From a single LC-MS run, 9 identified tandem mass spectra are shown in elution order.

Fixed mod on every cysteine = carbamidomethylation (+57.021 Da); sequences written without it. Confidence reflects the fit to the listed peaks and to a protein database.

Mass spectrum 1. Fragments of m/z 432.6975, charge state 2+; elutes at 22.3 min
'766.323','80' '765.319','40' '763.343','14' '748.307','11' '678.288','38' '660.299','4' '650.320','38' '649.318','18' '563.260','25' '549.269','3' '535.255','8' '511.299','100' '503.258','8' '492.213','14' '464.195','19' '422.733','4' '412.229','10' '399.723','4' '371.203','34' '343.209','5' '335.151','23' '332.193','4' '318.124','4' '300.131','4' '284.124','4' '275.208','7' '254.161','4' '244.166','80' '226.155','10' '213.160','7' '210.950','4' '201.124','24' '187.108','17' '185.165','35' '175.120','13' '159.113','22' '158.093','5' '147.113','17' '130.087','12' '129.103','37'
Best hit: VSDVECR (very high)
Protein: AT13777p (Dmel\CG12861, Q8T465) | Location: 136-142
Annotation: 175.120 [y_1], 335.151 [y_2], 464.195 [y_3], 563.260 [y_4], 678.288 [y_5], 765.319 [y_6], 187.108 [b_2], 158.093 [y_1-NH3], 318.124 [y_2-NH3], 284.124 [b_3-H2O], 159.113 [a_2]

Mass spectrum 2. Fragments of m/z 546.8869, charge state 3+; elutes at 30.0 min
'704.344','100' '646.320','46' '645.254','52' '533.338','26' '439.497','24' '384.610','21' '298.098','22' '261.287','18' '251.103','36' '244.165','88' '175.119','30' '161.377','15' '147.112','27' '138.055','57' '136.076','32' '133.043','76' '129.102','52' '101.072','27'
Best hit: CHSIM(ox)NCTNTCPK (high)
Protein: Succinate dehydrogenase [ubiquinone] iron-sulfur subunit, mitochondrial (SdhBL, Q8SXL9) | Location: 389-401
Annotation: 147.112 [y_1], 244.165 [y_2], 298.098 [b_2], 645.254 [b_5], 129.102 [y_1-H2O], 133.043 [a_1]

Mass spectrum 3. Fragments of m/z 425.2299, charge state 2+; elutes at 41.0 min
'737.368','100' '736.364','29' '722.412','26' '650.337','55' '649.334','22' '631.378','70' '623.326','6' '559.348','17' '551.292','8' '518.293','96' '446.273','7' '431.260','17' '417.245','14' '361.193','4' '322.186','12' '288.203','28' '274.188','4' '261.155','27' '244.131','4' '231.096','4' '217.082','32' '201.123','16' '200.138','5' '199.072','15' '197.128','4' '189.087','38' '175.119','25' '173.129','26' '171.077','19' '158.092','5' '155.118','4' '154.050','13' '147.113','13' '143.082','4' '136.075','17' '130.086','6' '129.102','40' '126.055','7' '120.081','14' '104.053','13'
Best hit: ISMSGLNK (very high)
Protein: Aspartate aminotransferase, cytoplasmic (Got1, Q8IHB4) | Location: 412-419
Annotation: 147.113 [y_1], 261.155 [y_2], 431.260 [y_4], 518.293 [y_5], 649.334 [y_6], 736.364 [y_7], 201.123 [b_2], 129.102 [y_1-H2O], 130.086 [y_1-NH3], 244.131 [y_2-NH3], 173.129 [a_2], 104.053 [Imm-M]

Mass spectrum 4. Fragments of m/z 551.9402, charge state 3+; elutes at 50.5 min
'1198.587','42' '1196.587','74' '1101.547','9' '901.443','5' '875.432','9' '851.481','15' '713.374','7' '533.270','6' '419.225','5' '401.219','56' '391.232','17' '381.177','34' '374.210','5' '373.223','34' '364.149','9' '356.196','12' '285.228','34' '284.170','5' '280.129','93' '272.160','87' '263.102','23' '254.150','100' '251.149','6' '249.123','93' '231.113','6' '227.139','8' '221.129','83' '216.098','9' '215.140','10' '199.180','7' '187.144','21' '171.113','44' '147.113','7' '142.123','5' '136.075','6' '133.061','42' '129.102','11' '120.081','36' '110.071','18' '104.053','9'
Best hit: ITNEPPTGMMANIHK (high)
Protein: Male fertility factor kl5 (kl-5, Q5LJN5) | Location: 4086-4100
Annotation: 147.113 [y_1], 284.170 [y_2], 713.374 [y_6], 901.443 [y_8], 1196.587 [y_11], 215.140 [b_2], 129.102 [y_1-H2O], 187.144 [a_2], 104.053 [Imm-M], 110.071 [Imm-H]

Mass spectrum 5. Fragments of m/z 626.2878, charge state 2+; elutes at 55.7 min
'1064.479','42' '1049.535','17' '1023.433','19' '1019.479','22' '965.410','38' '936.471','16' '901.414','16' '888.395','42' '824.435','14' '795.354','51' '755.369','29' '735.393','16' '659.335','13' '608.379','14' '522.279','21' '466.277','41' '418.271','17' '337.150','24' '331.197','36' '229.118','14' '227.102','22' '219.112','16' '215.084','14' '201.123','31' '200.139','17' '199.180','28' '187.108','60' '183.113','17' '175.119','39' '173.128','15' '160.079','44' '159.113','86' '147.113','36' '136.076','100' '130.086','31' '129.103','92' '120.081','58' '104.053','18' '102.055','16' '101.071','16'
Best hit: MTTYFNYPSK (high)
Annotation: 147.113 [y_1], 331.197 [y_3], 755.369 [y_6], 1019.479 [y_8], 129.103 [y_1-H2O], 130.086 [y_1-NH3], 901.414 [y_7-NH3], 215.084 [b_2-H2O], 104.053 [Imm-M], 120.081 [Imm-F], 136.076 [Imm-Y]

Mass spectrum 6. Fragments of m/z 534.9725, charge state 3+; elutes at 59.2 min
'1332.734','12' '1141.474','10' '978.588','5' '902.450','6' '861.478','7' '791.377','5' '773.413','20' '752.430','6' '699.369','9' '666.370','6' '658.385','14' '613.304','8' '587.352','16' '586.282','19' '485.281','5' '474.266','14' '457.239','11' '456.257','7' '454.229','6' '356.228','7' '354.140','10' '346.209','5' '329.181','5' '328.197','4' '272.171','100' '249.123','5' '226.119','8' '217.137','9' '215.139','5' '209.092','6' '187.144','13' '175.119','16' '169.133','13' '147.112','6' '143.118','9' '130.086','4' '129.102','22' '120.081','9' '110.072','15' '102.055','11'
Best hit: KDLNPALLLHTDPR (high)
Protein: Male fertility factor kl5 (kl-5, Q5LJN5) | Location: 810-823
Annotation: 175.119 [y_1], 272.171 [y_2], 752.430 [b_7], 666.370 [b_12^2+], 474.266 [y_8-NH3^2+], 226.119 [b_2-H2O], 454.229 [b_4-NH3], 354.140 [HTD internal], 110.072 [Imm-H]

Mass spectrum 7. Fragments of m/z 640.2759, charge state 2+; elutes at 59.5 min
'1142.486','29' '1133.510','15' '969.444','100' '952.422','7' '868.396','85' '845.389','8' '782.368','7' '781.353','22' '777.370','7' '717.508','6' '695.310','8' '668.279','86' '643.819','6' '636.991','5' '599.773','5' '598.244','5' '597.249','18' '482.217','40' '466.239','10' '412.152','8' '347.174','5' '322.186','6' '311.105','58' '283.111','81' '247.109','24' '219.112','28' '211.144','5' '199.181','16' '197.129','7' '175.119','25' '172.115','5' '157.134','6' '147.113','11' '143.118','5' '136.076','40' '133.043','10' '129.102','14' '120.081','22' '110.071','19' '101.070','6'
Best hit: M(ox)YTSIADCFR (very high)
Protein: Mitochondrial glutamate carrier 2 (GC2, Q8INJ3) | Location: 60-69
Annotation: 175.119 [y_1], 322.186 [y_2], 482.217 [y_3], 597.249 [y_4], 668.279 [y_5], 868.396 [y_7], 969.444 [y_8], 311.105 [b_2], 412.152 [b_3], 952.422 [y_8-NH3], 247.109 [b_2-CH4SO], 283.111 [a_2], 120.081 [Imm-F], 133.043 [Imm-C(cam)], 136.076 [Imm-Y]

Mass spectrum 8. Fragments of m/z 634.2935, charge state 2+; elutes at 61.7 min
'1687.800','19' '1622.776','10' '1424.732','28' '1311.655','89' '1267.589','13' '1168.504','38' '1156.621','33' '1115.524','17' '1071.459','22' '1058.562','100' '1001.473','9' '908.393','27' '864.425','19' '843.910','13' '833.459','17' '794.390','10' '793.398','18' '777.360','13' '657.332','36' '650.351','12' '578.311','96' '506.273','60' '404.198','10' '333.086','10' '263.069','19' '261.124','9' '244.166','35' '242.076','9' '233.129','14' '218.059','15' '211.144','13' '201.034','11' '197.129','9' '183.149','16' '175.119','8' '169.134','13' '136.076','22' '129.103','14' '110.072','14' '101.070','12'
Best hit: VPYMDQDLMR (very high)
Protein: AT22944p (tous, Q8IHA3) | Location: 676-685
Annotation: 175.119 [y_1], 777.360 [y_6], 908.393 [y_7], 1071.459 [y_8], 1168.504 [y_9], 197.129 [b_2], 169.134 [a_2], 1267.589 [precursor], 101.070 [Imm-Q], 136.076 [Imm-Y]
Looks chimeric with: GCDM(ox)LPVNHAFELCPK [z=3] - 218.059 [b_2], 244.166 [y_2], 333.086 [b_3], 404.198 [y_3], 864.425 [y_7], 1115.524 [y_9], 1311.655 [y_11], 1424.732 [y_12]

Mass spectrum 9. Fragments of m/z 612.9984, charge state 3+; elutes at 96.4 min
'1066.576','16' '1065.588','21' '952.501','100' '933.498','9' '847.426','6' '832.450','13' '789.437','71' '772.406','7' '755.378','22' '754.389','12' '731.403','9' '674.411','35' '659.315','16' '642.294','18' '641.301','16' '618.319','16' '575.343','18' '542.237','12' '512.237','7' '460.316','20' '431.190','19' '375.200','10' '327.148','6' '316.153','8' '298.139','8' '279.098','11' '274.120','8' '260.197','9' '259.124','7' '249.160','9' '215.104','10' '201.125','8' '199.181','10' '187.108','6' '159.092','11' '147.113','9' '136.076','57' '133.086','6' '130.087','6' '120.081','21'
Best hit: NTASWVLLYDVDSLLK (very high)
Protein: MIP05510p (CG12973, Q9VP43) | Location: 1390-1405
Annotation: 147.113 [y_1], 260.197 [y_2], 460.316 [y_4], 575.343 [y_5], 674.411 [y_6], 789.437 [y_7], 952.501 [y_8], 1065.588 [y_9], 659.315 [b_6], 772.406 [b_7], 130.087 [y_1-NH3], 542.237 [b_5-H2O], 641.301 [b_6-H2O], 642.294 [b_6-NH3], 754.389 [b_7-H2O], 755.378 [b_7-NH3], 187.108 [DV-CO internal], 201.125 [SL internal], 215.104 [DV internal], 274.120 [SW internal], 279.098 [YD internal], 298.139 [DSL-H2O internal], 316.153 [DSL internal], 136.076 [Imm-Y], 159.092 [Imm-W]

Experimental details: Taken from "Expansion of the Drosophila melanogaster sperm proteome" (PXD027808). Sample origin: Drosophila melanogaster. Sample conditions: strain: w1118; material: sperm from seminal vesicles; time: 7 days old; medium: cornmeal medium. Proteolysis: trypsin. Data acquired on Q Exactive.